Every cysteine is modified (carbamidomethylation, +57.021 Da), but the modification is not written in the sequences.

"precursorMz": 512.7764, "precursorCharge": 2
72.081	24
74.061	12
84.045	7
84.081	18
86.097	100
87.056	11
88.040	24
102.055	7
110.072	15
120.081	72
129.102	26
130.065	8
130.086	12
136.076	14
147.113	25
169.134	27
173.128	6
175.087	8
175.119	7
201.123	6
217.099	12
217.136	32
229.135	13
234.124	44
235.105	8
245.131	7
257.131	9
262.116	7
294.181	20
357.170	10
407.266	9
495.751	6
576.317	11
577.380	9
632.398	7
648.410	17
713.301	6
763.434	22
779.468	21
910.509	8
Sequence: NFDAGLLFK
Chance of being right: 0.99
Also possible: none
Chemical formula: C49H73N11O13 | Calculated monoisotopic mass: 1023.5389 Da | Matched intensity: 59% | Stretches of unproven order: A4-L6
Identified fragments:
72.081	24 (none)
74.061	12 (none)
84.045	7 (none)
84.081	18 (imm K-NH3)
86.097	100 (imm L/I)
87.056	11 (a1)
88.040	24 (imm D)
102.055	7 (none)
110.072	15 (none)
120.081	72 (imm F)
129.102	26 (y1-H2O)
130.065	8 (none)
130.086	12 (y1-NH3)
136.076	14 (none)
147.113	25 (y1)
169.134	27 (none)
173.128	6 (none)
175.087	8 (none)
175.119	7 (none)
201.123	6 (none)
217.099	12 (none)
217.136	32 (none)
229.135	13 (none)
234.124	44 (a2)
235.105	8 (none)
245.131	7 (none)
257.131	9 (none)
262.116	7 (b2)
294.181	20 (y2)
357.170	10 (none)
407.266	9 (y3)
495.751	6 (none)
576.317	11 (none)
577.380	9 (none)
632.398	7 (none)
648.410	17 (y6)
713.301	6 (none)
763.434	22 (y7)
779.468	21 (none)
910.509	8 (y8)

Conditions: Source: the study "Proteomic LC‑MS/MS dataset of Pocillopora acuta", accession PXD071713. The sample derives from Pocillopora acuta. Sample conditions: material: whole larvae (pool of 10); time: stage 4 settler. The protease used was trypsin. Measured on Q Exactive HF (HCD).